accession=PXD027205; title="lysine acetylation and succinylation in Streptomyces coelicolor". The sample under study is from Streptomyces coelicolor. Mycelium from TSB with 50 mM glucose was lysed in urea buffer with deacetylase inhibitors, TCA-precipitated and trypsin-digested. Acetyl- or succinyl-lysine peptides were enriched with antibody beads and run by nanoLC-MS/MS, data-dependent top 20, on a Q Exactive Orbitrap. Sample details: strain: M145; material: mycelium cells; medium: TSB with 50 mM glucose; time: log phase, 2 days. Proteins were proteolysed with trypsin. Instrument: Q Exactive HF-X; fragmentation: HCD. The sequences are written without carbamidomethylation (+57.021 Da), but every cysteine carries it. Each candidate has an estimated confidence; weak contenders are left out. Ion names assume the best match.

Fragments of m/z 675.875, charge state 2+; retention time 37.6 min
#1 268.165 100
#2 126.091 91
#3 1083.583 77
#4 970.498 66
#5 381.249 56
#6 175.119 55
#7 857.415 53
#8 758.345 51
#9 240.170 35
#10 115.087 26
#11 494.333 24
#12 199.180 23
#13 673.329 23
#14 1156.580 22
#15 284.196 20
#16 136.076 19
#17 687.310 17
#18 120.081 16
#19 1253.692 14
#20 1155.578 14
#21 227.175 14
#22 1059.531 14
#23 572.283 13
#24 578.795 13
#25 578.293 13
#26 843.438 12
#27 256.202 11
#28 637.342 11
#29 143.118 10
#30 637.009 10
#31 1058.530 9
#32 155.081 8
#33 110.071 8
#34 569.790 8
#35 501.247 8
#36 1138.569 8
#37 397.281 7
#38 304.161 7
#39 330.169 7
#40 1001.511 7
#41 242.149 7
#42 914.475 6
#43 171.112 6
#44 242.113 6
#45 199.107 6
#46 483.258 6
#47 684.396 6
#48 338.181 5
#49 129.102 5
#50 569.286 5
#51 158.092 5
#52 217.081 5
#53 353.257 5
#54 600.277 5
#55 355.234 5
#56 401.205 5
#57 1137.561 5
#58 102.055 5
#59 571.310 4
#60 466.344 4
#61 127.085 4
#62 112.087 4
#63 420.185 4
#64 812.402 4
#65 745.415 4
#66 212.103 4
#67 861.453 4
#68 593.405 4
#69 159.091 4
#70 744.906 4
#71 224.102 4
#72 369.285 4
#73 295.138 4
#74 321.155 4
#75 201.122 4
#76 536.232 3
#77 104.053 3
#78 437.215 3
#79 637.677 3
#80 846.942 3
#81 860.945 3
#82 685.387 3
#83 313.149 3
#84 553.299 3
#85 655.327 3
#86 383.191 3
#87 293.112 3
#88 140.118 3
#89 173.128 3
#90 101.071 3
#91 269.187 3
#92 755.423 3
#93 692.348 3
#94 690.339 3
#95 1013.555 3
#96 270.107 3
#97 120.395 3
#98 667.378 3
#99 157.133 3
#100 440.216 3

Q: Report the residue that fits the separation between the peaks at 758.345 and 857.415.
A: Taking the difference yields 99.070, in agreement with valine (V), residue mass 99.068.

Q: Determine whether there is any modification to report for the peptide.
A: Yes. On the peptide: acetylation on K2.

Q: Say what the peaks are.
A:
| m/z | ion |
|---|---|
| 175.12 | y1 |
| 437.22 | y3 |
| 600.28 | y4 |
| 687.31 | y5 |
| 758.35 | y6 |
| 857.42 | y7 |
| 970.50 | y8 |
| 1083.58 | y9 |
| 1253.69 | y10 |
| 268.17 | b2 |
| 381.25 | b3 |
| 494.33 | b4 |
| 593.41 | b5 |
| 158.09 | y1-NH3 |
| 420.19 | y3-NH3 |
| 240.17 | a2 |
| 353.26 | a3 |
| 171.11 | int. VA |
| 199.18 | int. LL-CO |
| 227.18 | int. LL |
| 256.20 | int. K[Acetyl]L-CO |
| 284.20 | int. K[Acetyl]L |
| 397.28 | int. K[Acetyl]LL |
| 112.09 | Imm-R-NH3 |
| 120.08 | Imm-F |
| 126.09 | Imm-K(ac)-NH3 |
| 136.08 | Imm-Y |
| 143.12 | Imm-K(ac) |

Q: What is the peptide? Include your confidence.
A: PK[Acetyl]LLVASYFDR (confidence 99%)

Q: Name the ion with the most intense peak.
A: The signal at m/z 268.165 is annotated b2: the first 2 residues (PK), charge 1+.

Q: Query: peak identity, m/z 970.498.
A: m/z 970.498 is assigned as y8, that is, the last 8 residues (LVASYFDR), charge 1+.

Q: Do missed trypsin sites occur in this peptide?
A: The peptide contains none.

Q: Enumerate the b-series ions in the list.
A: b2, b3, b4 and b5.